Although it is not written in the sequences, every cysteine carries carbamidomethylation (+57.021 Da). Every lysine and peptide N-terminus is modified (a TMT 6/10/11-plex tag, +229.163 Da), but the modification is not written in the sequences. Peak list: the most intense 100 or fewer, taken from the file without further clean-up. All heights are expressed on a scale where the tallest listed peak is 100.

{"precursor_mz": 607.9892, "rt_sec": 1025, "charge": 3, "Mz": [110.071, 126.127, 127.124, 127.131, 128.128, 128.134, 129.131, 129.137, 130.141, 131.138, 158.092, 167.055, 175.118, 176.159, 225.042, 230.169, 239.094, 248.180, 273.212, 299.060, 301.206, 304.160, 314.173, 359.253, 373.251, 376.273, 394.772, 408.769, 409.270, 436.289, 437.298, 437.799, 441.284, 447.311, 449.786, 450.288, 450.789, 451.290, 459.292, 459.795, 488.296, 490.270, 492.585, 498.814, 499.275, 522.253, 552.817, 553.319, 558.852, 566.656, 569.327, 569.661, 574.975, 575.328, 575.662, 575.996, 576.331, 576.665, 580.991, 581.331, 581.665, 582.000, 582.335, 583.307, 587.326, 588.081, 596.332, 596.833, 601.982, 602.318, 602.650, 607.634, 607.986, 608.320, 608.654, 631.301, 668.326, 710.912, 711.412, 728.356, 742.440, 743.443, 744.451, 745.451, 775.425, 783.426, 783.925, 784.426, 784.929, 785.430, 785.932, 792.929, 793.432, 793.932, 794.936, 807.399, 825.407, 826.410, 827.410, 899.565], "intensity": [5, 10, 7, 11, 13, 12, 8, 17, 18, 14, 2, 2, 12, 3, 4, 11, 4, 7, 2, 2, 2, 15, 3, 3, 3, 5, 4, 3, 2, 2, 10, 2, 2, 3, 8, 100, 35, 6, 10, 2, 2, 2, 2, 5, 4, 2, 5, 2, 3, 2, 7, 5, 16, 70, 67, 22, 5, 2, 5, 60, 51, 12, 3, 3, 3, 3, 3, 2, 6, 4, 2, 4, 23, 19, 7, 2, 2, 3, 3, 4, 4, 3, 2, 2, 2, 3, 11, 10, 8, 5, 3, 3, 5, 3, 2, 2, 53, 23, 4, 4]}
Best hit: ASKAT[+79.9663]PPPTEER
Reliability: 0.95
Error: +1.0 ppm
Explained intensity: 66%
Bonds covered: 8 of 11
Protein match: Eukaryotic translation initiation factor 4 gamma 1-like isoform X1 (eif4g1b, A0AC58HE06)
Position in protein: 547-558
Precursor neutral mass: 1820.946 Da
Residues the ladder does not order: S2-K3, P8-E10
Labelled peaks: 175.12 y1 | 304.16 y2 | 631.30 y5 | 728.36 y6 | 825.41 y7 | 301.21 b1 | 373.25 b3 2+ | 408.77 b4 2+ | 499.28 b5 2+ | 596.33 b7 2+ | 158.09 y1-NH3 | 807.40 y7-H2O | 899.57 b5-H3PO4 | 450.29 b5-H3PO4 2+ | 490.27 b5-H2O 2+ | 498.81 b6-H3PO4 2+ | 587.33 b7-H2O 2+ | 710.91 b10-H3PO4 2+ | 775.43 b11-H3PO4 2+ | 273.21 a1 | 575.33 parent-H3PO4 3+ | 601.98 parent-H2O 3+ | 607.99 parent 3+ | 522.25 int. PPPTE | 230.17 cleaved tag | 126.13 reporter | 127.12 reporter | 127.13 reporter | 128.13 reporter | 128.13 reporter | 129.13 reporter | 129.14 reporter | 130.14 reporter | 131.14 reporter | 409.27 b4 2+ iso1 | 450.79 b5-H3PO4 2+ iso1 | 451.29 b5-H3PO4 2+ iso2 | 575.66 parent-H3PO4 3+ iso1 | 576.00 parent-H3PO4 3+ iso2 | 576.33 parent-H3PO4 3+ iso3 | 596.83 b7 2+ iso1 | 602.32 parent-H2O 3+ iso1 | 602.65 parent-H2O 3+ iso2 | 608.32 parent 3+ iso1 | 608.65 parent 3+ iso2 | 711.41 b10-H3PO4 2+ iso1 | 826.41 y7 iso1 | 827.41 y7 iso2

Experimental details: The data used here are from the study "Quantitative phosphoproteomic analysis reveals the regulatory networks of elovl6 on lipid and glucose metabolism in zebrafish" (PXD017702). Taxon: Danio rerio. The sample: material: liver; extract: IMAC phosphopeptide enrichment; tmt mix: wild type and elovl6 knockout livers. Cleaved with trypsin. MS instrument: Q Exactive Plus | fragmentation: HCD.